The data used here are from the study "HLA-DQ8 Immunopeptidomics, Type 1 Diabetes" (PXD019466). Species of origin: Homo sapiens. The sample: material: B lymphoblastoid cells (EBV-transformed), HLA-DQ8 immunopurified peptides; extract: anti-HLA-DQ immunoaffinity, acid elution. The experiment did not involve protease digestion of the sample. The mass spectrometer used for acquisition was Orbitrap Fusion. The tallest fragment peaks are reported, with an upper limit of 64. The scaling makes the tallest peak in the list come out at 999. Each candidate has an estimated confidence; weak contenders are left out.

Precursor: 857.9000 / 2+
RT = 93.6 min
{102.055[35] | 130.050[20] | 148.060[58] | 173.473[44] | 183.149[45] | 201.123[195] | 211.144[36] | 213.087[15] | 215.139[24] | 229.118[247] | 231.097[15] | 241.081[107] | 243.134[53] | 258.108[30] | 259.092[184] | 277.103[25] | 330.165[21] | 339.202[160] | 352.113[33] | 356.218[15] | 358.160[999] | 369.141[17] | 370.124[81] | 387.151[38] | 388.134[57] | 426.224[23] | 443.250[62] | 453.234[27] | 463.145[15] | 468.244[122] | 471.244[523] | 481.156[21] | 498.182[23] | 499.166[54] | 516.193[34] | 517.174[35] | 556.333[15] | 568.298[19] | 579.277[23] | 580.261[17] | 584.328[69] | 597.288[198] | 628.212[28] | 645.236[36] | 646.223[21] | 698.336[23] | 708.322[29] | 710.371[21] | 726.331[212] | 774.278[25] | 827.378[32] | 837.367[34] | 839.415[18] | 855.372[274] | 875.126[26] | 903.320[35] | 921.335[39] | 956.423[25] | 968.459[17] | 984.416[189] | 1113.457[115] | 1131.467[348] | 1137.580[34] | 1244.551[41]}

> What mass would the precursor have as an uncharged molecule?
(m/z − 1.00728) × 2 = 1713.785 Da.

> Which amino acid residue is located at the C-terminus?
Glutamate, symbol E.

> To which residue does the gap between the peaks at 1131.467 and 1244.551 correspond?
Gap of 113.084 observed, consistent with residue mass 113.084 for leucine or isoleucine (L/I).

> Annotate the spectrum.
148.060 [y1 +E], 277.103 [y2 +E], 921.335 [y7], 1131.467 [y9 +PI], 1244.551 [y10 +I], 229.118 [b2 +DI], 358.160 [b3 +E], 471.244 [b4 +I], 584.328 [b5 +I], 130.050 [y1-H2O], 259.092 [y2-H2O], 388.134 [y3-H2O], 517.174 [y4-H2O], 646.223 [y5-H2O], 903.320 [y7-H2O], 1113.457 [y9-H2O], 453.234 [b4-H2O], 201.123 [a2], 330.165 [a3], 443.250 [a4], 556.333 [a5], 183.149 [internal IP-CO], 211.144 [internal IP], 215.139 [internal IE-CO], 243.134 [internal IE], 258.108 [internal QE], 339.202 [internal PIQ], 356.218 [internal IEI], 369.141 [internal QEE-H2O], 387.151 [internal QEE], 468.244 [internal PIQE], 516.193 [internal QEEE], 597.288 [internal PIQEE], 726.331 [internal PIQEEE], 102.055 [immonium E]

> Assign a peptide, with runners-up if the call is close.
DIEIIPIQEEEEEE - 0.99

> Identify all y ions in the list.
y1, y2, y7, y9 and y10.

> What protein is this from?
B-lymphocyte antigen CD20 (MS4A1, P11836), residues 261 to 274.

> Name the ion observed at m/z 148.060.
m/z 148.060 is due to y1, that is, the last residue (E), charge 1+.